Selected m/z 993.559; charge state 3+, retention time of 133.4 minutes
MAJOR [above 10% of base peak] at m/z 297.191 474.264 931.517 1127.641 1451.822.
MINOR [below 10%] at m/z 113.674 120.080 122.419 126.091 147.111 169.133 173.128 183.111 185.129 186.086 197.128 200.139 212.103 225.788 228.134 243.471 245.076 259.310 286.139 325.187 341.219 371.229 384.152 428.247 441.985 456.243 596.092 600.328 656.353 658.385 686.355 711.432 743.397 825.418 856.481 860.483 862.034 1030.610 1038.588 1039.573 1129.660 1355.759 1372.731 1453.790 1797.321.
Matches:
- SLK(ac)GLDSLLSIVQMPGGIPVATTAIGAAGAK (30%)
- (ac)-SLKGLDSLLSIVQMPGGIPVATTAIGAAGAK (5%)
- (ac)-SLKGIDSLLSIVQMPGGIPVATTAIGAAGAK (5%)
Peaks accounted for (top candidate): 1127.64 [y13]; 1451.82 [y17]; 931.52 [y11]; 474.26 [y6]; 1038.59 [b10-H2O]; 286.14 [int. GLD]; 743.40 [b7]; 1039.57 [b10-NH3]; 212.10 [int. PGG]; 169.13 [int. PV-CO]; 856.48 [b8]; 228.13 [int. K(ac)G]; 325.19 [int. PGGI]; 428.25 [b4]; 1372.73 [b29-NH3++]; 860.48 [y10]; 1030.61 [y12]; 658.39 [y8]; 197.13 [int. PV]; 126.09 [immonium K(ac)-NH3]; 456.24 [int. K(ac)GLD]; 656.35 [b6]; 371.23 [b3]; 185.13 [int. AI]; 341.22 [int. LK(ac)G]; 183.11 [b2-H2O]; 173.13 [a2]; 200.14 [y2-H2O]; 147.11 [y1]

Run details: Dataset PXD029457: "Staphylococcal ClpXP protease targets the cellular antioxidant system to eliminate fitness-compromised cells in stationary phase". Sample origin: Staphylococcus aureus. Proteins were digested with trypsin. The instrument used was Orbitrap Fusion Lumos.